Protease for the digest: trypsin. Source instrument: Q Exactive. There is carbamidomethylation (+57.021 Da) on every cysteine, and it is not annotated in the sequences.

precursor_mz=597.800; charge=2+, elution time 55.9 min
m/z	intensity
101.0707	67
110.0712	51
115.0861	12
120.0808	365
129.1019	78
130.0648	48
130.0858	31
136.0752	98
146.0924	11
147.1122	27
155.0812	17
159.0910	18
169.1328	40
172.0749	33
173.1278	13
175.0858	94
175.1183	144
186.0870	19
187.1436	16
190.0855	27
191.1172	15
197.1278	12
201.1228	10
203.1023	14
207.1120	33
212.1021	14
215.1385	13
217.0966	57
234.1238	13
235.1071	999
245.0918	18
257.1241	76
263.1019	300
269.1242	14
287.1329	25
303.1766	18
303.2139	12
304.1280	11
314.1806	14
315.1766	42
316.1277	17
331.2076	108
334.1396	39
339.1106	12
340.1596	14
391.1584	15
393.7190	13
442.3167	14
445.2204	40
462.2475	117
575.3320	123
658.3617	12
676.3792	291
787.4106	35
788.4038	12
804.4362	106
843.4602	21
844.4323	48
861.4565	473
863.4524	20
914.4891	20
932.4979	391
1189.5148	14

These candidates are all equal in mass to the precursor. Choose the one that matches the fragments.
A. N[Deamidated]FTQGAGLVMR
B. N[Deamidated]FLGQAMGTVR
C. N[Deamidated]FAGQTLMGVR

The answer is C, N[Deamidated]FAGQTLMGVR.

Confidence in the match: 0.98
Peak labels: 101.0707 imm Q, 120.0808 imm F, 175.1183 y1, 186.0870 internal GQ, 187.1436 internal TL-CO, 197.1278 internal TL-H2O, 215.1385 internal TL, 235.1071 a2, 245.0918 b2-H2O, 257.1241 internal AGQ, 263.1019 b2, 269.1242 internal GQT-H2O, 287.1329 internal GQT, 314.1806 y3-NH3, 316.1277 b3-H2O, 331.2076 y3, 334.1396 b3, 391.1584 b4, 393.7190 y7-H2O(2+), 445.2204 y4-NH3, 462.2475 y4, 575.3320 y5, 658.3617 y6-H2O, 676.3792 y6, 787.4106 y7-NH3, 804.4362 y7, 844.4323 y8-NH3, 861.4565 y8, 914.4891 y9-H2O, 932.4979 y9